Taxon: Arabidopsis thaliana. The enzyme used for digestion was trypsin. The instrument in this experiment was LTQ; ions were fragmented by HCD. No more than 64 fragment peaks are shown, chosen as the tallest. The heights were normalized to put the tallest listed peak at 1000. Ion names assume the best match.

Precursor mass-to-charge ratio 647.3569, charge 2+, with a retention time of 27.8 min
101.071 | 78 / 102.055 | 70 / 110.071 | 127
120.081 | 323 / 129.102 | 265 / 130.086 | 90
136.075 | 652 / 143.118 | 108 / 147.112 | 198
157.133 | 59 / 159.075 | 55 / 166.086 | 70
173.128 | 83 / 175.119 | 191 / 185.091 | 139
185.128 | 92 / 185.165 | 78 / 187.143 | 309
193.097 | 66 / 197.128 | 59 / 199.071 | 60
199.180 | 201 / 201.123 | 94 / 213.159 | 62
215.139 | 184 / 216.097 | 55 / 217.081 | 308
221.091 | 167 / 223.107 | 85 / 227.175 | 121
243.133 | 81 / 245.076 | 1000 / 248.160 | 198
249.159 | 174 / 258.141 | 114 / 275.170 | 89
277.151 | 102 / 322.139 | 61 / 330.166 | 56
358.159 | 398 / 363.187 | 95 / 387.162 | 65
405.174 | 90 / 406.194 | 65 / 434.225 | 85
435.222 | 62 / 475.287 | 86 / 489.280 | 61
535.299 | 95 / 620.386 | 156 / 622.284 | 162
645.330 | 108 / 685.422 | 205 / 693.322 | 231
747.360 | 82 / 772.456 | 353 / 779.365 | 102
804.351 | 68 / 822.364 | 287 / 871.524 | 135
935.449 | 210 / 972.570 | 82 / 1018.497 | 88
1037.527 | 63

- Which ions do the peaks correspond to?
  - immonium Q, 101.071
- y1-H2O, 129.102
- y1-NH3, 130.086
- immonium Y, 136.075
- y1, 147.112
- a2, 193.097
- b2, 221.091
- y2-NH3, 258.141
- y2, 275.170
- b3, 322.139
- b4-H2O, 405.174
- y4, 475.287
- y6, 685.422
- y7, 772.456
- y8, 871.524
- y9, 972.570

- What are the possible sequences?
  1) YGTTVSPLSIQK: almost certain
Likely co-fragmented peptide: DELLEAGMADTK (2+), giving b2 245.076, y2 248.160, b3 358.159, y3 363.187, y4 434.225, y6 622.284, y7 693.322, y8 822.364, y9 935.449